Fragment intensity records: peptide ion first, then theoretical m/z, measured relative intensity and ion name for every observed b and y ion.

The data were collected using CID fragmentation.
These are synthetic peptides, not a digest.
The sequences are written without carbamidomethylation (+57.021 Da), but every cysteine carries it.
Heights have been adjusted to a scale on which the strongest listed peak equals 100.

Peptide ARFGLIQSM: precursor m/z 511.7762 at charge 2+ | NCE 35
150.06 6 y_1
228.15 10 b_2
237.09 52 y_2
329.71 5 b_6(2+)
365.15 28 y_3
375.21 1 b_3
393.73 10 b_7(2+)
432.24 4 b_4
437.25 41 b_8(2+)
478.23 18 y_4
545.32 31 b_5
591.32 1 y_5
658.40 75 b_6
786.46 100 b_7
795.41 19 y_7
873.49 23 b_8

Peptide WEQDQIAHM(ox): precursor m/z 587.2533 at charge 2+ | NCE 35
166.05 2 y_1
244.12 2 y_4(2+)
303.11 50 y_2
316.13 42 b_2
374.15 67 y_3
429.69 10 y_7(2+)
444.19 13 b_3
487.23 51 y_4
494.21 2 y_8(2+)
504.73 11 b_8(2+)
559.21 29 b_4
615.29 17 y_5
687.27 13 b_5
730.32 47 y_6
800.36 18 b_6
858.38 100 y_7
871.39 14 b_7
987.42 13 y_8
1008.45 11 b_8

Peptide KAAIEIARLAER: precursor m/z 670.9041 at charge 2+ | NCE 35
200.14 3 b_2
271.18 5 b_3
304.16 5 y_2
313.70 2 b_6(2+)
358.21 6 y_6(2+)
375.20 7 y_3
384.26 8 b_4
414.76 9 y_7(2+)
427.27 21 b_8(2+)
479.28 6 y_8(2+)
483.81 3 b_9(2+)
488.28 20 y_4
513.30 17 b_5
519.33 6 b_10(2+)
535.82 9 y_9(2+)
571.34 28 y_10(2+)
583.85 11 b_11(2+)
606.86 37 y_11(2+)
626.39 22 b_6
644.38 13 y_5
697.42 7 b_7
715.42 6 y_6
828.51 21 y_7
853.53 18 b_8
957.55 6 y_8
966.61 7 b_9
1037.65 10 b_10
1070.63 2 y_9
1141.67 3 y_10
1166.69 100 b_11
1212.71 4 y_11

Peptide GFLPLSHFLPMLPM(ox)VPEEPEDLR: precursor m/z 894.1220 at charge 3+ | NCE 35
288.20 4 y_2
444.21 3 y_7(2+)
492.74 13 y_8(2+)
528.32 2 b_5
542.27 4 y_9(2+)
555.31 3 b_10(2+)
615.35 1 b_6
620.83 5 b_11(2+)
629.33 14 y_5
664.31 41 y_11(2+)
677.37 13 b_12(2+)
720.86 7 y_12(2+)
725.90 3 b_13(2+)
752.41 3 b_7
758.37 4 y_6
799.42 14 b_14(2+)
834.90 74 y_14(2+)
848.95 94 b_15(2+)
887.41 1 y_7
962.00 3 b_17(2+)
964.98 2 y_16(2+)
984.46 100 y_8
1012.56 44 b_9
1026.52 10 b_18(2+)
1033.51 1 y_17(2+)
1075.05 2 b_19(2+)
1077.02 3 y_18(2+)
1083.53 8 y_9
1109.61 2 b_10
1133.57 1 y_19(2+)
1182.09 7 y_20(2+)
1197.08 2 b_21(2+)
1230.57 2 y_10
1240.65 4 b_11
1253.62 4 b_22(2+)
1312.17 6 y_22(2+)
1327.62 16 y_11
1353.74 33 b_12
1597.83 1 b_14
1696.90 3 b_15

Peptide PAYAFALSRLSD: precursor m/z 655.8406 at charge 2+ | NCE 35
221.08 6 y_2
332.16 13 b_3
334.16 4 y_3
381.21 1 y_7(2+)
403.20 15 b_4
454.75 3 y_8(2+)
489.26 81 b_9(2+)
490.26 26 y_4
545.81 42 b_10(2+)
550.27 21 b_5
571.80 6 y_10(2+)
577.29 39 y_5
589.32 100 b_11(2+)
621.30 26 b_6
690.38 29 y_6
734.39 23 b_7
761.42 42 y_7
821.42 12 b_8
908.48 39 y_8
977.52 27 b_9
979.52 17 y_9
1090.60 23 b_10
1142.58 17 y_10
1213.62 2 y_11